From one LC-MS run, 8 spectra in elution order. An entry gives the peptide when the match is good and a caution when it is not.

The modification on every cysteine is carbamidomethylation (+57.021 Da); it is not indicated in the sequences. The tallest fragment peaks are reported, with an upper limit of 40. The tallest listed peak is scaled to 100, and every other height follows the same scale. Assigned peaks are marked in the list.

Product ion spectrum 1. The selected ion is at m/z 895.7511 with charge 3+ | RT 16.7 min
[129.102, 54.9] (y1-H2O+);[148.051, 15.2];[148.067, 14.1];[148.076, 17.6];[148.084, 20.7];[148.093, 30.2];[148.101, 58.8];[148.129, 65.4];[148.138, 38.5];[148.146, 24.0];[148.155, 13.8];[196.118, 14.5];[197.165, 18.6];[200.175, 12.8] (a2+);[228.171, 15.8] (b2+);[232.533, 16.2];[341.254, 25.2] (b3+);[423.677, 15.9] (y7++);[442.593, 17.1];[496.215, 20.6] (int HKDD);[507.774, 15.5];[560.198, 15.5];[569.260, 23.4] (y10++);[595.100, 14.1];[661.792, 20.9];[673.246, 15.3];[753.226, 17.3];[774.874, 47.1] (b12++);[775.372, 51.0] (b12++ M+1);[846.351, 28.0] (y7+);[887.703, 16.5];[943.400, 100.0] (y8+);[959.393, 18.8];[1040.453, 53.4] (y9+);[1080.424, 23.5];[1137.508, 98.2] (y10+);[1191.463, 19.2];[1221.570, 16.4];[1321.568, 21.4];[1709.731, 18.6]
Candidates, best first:
  KVIQWCTHHKDDPPPPEDDENK: 0.90
Error: +1.0 ppm
Share of listed intensity explained: 48%
Backbone bonds with an ion: 6 of 21
Protein's organism: Homo sapiens
Order not fixed by the main ion series: K1-V2, Q4-D12, P16-K22

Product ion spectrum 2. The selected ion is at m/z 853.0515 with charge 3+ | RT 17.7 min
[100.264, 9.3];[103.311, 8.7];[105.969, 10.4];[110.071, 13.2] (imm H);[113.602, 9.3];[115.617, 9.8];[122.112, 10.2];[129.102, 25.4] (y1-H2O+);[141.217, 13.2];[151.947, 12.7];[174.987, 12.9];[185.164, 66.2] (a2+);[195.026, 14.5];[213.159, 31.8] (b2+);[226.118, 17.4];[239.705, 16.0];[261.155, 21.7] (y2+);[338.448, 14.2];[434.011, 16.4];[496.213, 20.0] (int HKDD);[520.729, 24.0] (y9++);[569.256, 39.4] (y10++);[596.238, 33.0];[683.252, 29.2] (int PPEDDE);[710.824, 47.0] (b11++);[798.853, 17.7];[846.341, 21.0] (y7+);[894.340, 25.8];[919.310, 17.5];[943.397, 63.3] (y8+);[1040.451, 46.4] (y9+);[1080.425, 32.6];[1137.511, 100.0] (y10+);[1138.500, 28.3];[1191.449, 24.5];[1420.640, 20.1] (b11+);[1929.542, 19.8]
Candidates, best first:
  VIQWCTHHKDDPPPPEDDENK: 0.90
Error: -0.5 ppm
Share of listed intensity explained: 60%
Backbone bonds with an ion: 6 of 20
Protein's organism: Homo sapiens
Order not fixed by the main ion series: V1-I2, Q3-D11, P15-E19, N20-K21

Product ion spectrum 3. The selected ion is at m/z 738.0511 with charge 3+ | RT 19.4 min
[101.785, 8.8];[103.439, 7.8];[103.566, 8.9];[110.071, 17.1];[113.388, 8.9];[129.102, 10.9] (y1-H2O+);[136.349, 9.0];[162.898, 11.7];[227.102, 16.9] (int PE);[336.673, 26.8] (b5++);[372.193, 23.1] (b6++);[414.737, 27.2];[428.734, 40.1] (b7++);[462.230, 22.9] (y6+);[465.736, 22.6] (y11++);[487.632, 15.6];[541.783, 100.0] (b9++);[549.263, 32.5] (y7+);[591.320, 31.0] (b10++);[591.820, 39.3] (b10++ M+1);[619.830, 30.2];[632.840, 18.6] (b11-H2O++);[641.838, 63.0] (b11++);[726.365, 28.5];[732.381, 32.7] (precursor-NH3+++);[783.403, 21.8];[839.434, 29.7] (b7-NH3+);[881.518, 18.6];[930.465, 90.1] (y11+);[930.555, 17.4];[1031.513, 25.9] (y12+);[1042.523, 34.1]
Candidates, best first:
  RRTEEALPEVTPANVSGGGGSK: 0.90
Error: +3.2 ppm
Share of listed intensity explained: 70%
Backbone bonds with an ion: 8 of 21
Protein's organism: Homo sapiens
Order not fixed by the main ion series: R1-E5, P8-E9, P12-V15, G17-K22

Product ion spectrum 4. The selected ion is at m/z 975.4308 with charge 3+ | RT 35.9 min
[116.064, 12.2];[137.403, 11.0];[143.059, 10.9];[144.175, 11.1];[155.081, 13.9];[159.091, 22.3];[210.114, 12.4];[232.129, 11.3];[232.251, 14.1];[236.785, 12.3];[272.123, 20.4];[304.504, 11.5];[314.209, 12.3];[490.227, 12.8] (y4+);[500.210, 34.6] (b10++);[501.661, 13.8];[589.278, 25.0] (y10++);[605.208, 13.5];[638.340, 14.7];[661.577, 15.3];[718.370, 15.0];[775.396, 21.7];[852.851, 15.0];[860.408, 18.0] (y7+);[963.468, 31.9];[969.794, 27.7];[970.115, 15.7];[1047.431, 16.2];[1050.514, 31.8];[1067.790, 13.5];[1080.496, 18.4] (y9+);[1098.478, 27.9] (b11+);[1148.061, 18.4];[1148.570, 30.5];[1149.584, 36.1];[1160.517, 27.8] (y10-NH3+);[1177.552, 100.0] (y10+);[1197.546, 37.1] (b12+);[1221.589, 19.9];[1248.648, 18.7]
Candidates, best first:
  NGDGREPGDTVVFQCDPGYELQGEER: 0.90
Error: +0.9 ppm
Share of listed intensity explained: 36%
Backbone bonds with an ion: 7 of 25
Protein's organism: Homo sapiens
Order not fixed by the main ion series: N1-T10, F13-D16, G18-Y19, E20-Q22, G23-R26

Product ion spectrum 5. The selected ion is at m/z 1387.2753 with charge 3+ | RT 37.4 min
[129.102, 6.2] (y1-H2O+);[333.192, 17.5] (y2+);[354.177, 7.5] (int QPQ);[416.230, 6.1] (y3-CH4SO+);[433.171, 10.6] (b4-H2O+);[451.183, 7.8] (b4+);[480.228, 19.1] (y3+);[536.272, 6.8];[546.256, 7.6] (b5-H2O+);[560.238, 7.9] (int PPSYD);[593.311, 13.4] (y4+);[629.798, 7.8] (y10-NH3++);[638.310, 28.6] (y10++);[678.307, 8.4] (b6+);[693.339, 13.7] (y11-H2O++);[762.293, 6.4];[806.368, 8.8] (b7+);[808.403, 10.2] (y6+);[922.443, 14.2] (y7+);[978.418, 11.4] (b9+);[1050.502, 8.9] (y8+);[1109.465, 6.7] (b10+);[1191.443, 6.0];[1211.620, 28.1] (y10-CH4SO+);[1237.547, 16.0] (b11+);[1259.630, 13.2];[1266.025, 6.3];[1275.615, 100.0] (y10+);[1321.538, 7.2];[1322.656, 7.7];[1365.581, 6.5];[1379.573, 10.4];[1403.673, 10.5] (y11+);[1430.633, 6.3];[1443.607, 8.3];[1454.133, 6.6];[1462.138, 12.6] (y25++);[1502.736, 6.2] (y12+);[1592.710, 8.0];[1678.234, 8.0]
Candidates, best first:
  YGTELNQGDMKPPSYDSDEGNETEVQPQQNSQLM[Oxidation]WK: 0.90
Error: -0.4 ppm
Share of listed intensity explained: 79%
Backbone bonds with an ion: 15 of 35
Protein's organism: Homo sapiens
Order not fixed by the main ion series: Y1-E4, L5-N6, G8-D9, P12-E24, P27-Q28, S31-Q32, W35-K36

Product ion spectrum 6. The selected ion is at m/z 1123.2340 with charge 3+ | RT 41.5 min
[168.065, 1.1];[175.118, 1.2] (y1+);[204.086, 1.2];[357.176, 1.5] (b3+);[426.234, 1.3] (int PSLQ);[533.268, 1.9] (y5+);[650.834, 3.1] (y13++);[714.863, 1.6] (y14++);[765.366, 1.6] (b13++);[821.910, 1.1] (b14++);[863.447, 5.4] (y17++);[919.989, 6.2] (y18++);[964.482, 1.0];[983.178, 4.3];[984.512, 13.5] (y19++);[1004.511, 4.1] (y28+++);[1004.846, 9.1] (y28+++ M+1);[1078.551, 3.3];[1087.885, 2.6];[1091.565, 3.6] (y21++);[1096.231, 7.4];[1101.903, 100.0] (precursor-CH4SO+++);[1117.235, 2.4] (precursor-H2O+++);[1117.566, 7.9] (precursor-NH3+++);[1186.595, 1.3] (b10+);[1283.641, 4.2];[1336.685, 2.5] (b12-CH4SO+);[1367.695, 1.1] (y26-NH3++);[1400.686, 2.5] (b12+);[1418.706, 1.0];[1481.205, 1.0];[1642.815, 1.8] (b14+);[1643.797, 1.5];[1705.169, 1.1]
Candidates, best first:
  LQDM[Oxidation]LANLRDVDELPSLQPSVGSPSRPSSSR: 0.90
Error: -1.1 ppm
Share of listed intensity explained: 85%
Backbone bonds with an ion: 9 of 30
Protein's organism: Homo sapiens
Order not fixed by the main ion series: L1-D3, M4-D10, V11-D12, P15-L17, P19-R26, P27-S30

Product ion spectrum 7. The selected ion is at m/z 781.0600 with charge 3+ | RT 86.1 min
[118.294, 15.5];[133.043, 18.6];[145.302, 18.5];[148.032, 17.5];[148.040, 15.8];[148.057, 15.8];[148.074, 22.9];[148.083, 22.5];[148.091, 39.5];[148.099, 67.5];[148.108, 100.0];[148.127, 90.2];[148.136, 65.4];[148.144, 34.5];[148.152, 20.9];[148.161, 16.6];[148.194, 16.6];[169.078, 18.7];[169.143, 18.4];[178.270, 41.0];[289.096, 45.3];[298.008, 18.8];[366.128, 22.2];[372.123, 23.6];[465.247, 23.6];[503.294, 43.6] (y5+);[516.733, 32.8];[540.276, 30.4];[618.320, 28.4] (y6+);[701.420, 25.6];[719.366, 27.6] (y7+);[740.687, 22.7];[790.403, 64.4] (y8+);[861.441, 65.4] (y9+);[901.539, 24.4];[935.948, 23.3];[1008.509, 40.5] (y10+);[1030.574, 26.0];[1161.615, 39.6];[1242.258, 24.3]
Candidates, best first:
  DQDLNTYSLLAVFAATDGGITR: 0.90
Error: -0.7 ppm
Share of listed intensity explained: 20%
Backbone bonds with an ion: 6 of 21
Protein's organism: Homo sapiens
Order not fixed by the main ion series: D1-V12, G18-R22

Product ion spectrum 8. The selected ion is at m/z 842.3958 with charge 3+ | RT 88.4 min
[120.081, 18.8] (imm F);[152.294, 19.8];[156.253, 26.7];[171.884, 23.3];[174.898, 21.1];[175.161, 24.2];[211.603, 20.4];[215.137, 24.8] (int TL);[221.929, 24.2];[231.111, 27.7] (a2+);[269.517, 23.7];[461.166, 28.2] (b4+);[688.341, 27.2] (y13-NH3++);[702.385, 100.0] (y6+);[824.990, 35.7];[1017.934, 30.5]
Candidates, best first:
  [Gln->pyro-Glu]-QFDSPM[Oxidation]PSPFQGGSFTLPLDVMK: 0.60
  none of these: 0.40

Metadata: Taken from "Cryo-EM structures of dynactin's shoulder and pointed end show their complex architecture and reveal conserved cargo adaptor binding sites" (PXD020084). The sample originates from Homo sapiens. Structural study of the dynactin complex combining cryo-EM with crosslinking mass spectrometry to build models of the shoulder and pointed end. Purified dynactin was crosslinked with BS3, digested, and crosslinked peptides were enriched by strong cation exchange and size exclusion chromatography fractionation before LC-MS/MS; crosslinks support subunit assignment. Recorded for this sample: run type: fraction series; material: purified dynactin complex from brain; treatment: BS3 crosslinking; dose: 1.5 mM BS3; time: 2 hours crosslinking at 4 °C; extract: peptide size exclusion crosslink enrichment; fraction: SEC fraction 10. Peptides were produced with trypsin as the protease. What were the spectra measured on? Orbitrap Fusion Lumos.